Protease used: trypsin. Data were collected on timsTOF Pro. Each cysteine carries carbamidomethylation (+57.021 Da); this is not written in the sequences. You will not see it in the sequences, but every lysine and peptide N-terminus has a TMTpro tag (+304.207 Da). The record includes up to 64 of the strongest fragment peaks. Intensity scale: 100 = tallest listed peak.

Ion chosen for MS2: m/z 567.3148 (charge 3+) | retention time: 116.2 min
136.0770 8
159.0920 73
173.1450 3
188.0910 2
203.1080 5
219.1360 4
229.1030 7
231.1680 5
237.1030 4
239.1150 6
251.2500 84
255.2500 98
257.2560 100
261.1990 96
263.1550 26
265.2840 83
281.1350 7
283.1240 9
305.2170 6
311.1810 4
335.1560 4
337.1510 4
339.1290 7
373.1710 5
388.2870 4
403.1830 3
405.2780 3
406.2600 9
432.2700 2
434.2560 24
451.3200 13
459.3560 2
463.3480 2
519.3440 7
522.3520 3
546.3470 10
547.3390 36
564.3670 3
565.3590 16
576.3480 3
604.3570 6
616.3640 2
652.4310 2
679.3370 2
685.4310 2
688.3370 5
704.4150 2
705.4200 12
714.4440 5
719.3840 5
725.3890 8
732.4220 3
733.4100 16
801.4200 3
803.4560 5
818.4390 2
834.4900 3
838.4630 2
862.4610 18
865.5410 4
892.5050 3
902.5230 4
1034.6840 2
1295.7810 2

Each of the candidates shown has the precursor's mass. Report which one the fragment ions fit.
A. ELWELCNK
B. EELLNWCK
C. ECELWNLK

A, i.e. ELWELCNK. Matched b and y ion counts: 8 for A, 2 for B and 2 for C.

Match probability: 0.99
Fragment annotation:
Imm-W 159.0920
a1 406.2600
b1 434.2560
y1 451.3200
a2 519.3440
b2 547.3390
y2 565.3590
a3 705.4200
y3 725.3890
b3 733.4100
y4 838.4630
b4 862.4610